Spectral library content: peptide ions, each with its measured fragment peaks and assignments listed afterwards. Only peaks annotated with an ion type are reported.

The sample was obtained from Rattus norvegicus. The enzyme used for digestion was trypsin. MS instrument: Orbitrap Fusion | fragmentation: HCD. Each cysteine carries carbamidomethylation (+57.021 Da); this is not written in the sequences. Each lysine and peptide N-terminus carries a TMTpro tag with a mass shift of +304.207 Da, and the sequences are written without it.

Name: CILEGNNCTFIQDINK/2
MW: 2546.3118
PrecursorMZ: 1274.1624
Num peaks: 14
305.21 52 whole tag
437.25 8 a1
451.32 100 y1
465.24 52 b1
565.36 32 y2
578.33 33 b2
678.45 36 y3
691.41 31 b3
793.47 11 y4
820.45 33 b4
877.48 10 b5
903.52 24 y5-18
921.53 18 y5
1265.65 12 precursor-17^2+
How sure: confident, 99%

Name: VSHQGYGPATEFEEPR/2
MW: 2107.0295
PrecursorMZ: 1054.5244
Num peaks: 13
175.12 26 y1
255.14 20 y2-17
272.17 100 y2
305.21 54 whole tag
376.29 40 a1
404.28 82 b1
491.31 37 b2
600.38 23 a3
628.37 19 b3
677.32 21 y5
756.43 17 b4
1132.53 28 y10
1352.61 35 y12
How sure: confident, 99%